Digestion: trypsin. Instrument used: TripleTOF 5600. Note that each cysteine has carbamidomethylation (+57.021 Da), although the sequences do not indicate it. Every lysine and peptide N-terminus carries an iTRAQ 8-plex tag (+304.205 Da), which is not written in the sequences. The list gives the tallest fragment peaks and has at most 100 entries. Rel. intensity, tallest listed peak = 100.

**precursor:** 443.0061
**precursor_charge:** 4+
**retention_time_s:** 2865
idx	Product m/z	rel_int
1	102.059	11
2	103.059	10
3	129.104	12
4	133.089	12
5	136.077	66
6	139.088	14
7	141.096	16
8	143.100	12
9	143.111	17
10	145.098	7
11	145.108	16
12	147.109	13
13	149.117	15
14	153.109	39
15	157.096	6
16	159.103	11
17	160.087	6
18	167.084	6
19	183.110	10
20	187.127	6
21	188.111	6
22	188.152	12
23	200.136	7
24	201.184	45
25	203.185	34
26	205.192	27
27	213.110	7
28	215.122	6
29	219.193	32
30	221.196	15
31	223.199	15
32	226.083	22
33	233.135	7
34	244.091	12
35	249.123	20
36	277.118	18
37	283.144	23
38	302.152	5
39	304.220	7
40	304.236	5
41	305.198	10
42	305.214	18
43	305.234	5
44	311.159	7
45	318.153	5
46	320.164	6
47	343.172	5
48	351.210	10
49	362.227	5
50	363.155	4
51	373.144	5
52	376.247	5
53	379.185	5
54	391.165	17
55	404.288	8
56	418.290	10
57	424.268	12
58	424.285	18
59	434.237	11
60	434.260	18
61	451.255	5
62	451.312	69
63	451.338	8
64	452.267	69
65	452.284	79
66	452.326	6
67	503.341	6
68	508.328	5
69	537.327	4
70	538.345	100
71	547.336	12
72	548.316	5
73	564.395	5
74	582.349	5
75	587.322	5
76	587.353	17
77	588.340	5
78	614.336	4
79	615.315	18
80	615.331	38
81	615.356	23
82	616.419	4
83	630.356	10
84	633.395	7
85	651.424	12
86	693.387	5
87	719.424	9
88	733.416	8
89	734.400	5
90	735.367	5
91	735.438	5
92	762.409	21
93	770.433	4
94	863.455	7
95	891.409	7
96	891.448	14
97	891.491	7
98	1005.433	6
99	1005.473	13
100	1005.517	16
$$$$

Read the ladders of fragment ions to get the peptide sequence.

Precursor m/z = 443.0061, charge = 4+, neutral mass = 1767.995 Da.

Series: y; read from: C-terminus; start: water plus a proton (19.018):
y1 451.312: +432.294 = K(+304.21)
y2 538.345: +87.033 = S
y3 651.424: +113.079 = L/I
Taking the last y ion from MH+ leaves 1117.58 = a gap (residues unknown)

b ladder, read from the N-terminal end, beginning with a proton (1.007):
b1 452.284: +451.277 = F with the terminal +304.21
b2 615.356: +163.072 = Y
b3 762.409: +147.053 = F
b4 891.448: +129.039 = E

From b 891.448, y 651.424 and the neutral mass: 227.14 = a gap that fits A + R, or L/I + N, or Q + V (order open)

So far the sequence reads FYFE[227.14]LSK, with masses in place of the unread parts. Mass does not tell L from I, so L stands for either.

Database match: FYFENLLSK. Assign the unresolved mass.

Gap 227.14 -> NL (227.127)
Whole peptide: calculated 1768.002 Da, measured 1767.995.

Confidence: very high, 99%
Peaks accounted for: immonium Y (136.077), a1 (424.285), y1 (451.312), b1 (452.284), y2 (538.345), a2 (587.353), b2 (615.356), y3 (651.424), a3 (734.400), b3 (762.409), a4 (863.455), b4 (891.448), b5 (1005.517)